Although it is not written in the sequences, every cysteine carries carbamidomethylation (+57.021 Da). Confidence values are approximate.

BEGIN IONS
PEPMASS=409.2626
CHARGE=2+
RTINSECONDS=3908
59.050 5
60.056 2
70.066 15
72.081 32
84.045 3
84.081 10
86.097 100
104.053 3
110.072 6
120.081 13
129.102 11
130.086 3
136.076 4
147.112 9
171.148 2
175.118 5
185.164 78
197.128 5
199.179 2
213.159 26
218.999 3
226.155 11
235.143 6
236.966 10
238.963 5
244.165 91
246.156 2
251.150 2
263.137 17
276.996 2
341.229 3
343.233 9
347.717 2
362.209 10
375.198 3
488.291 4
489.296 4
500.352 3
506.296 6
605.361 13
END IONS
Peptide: LVVYVPK
ID confidence: 99%
PTMs: none | Explained intensity: 85% | Bond coverage: 5 of 6 | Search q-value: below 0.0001 | Source protein: GTP cyclohydrolase 1 type 2 homolog (BATR1942_10895, A0ABM5LZ70) | Position in protein: 140-146 | Order not shown by the fragments: L1-V2
Labelled peaks: 86.10 (immonium L/I), 244.17 (y_2+), 185.16 (a_2+), 72.08 (immonium V), 213.16 (b_2+), 263.14 (int(VY)), 70.07 (immonium P), 605.36 (y_5+), 129.10 (y_1-H2O+), 226.16 (y_2-H2O+), 362.21 (int(VVY)), 84.08 (immonium K-NH3), 147.11 (y_1+), 343.23 (y_3+), 506.30 (y_4+), 235.14 (int(VY-CO)), 197.13 (int(VP)), 136.08 (immonium Y), 130.09 (y_1-NH3+)

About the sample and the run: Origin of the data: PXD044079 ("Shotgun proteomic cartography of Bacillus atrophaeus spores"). The sample material stems from Bacillus atrophaeus ATCC 9372. The sample: strain: ATCC 9372; material: spores; extract: SDS-PAGE single band, trypsin digest. Protein cleavage by trypsin. These spectra were measured on Q Exactive HF.